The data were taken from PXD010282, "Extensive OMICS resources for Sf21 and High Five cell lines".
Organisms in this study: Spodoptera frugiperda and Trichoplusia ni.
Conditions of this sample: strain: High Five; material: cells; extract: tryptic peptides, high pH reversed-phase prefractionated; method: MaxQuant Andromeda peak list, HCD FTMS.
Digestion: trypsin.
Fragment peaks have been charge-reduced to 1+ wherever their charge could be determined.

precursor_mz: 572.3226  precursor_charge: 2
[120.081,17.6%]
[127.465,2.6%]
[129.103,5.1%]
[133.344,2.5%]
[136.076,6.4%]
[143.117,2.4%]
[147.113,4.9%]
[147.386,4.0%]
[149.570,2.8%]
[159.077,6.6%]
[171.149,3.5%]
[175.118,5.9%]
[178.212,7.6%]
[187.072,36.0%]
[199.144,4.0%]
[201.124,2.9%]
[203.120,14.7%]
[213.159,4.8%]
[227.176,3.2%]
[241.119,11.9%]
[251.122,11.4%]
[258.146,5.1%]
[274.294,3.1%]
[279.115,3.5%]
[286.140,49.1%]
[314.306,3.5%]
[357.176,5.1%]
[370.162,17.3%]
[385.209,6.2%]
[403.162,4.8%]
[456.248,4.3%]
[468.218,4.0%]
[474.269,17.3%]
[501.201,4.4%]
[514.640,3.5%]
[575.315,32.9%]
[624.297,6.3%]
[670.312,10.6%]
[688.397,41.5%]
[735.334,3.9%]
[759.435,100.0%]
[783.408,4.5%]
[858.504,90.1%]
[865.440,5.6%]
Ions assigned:
759.435 y7
858.504 y8
286.140 b3
688.397 y6
187.072 b2
575.315 y5
474.269 y4
159.077 a2
385.209 b4
175.118 y1
258.146 a3
456.248 b5
199.144 internal VV
171.149 internal VV-CO
Sequences that fit: {"DAVVAITGIER": "99%"}
Formula: C49H86N14O17; Share of listed intensity explained: 69%; Taxon: Trichoplusia ni; Residues the ladder does not order: D1-A2, G8-E10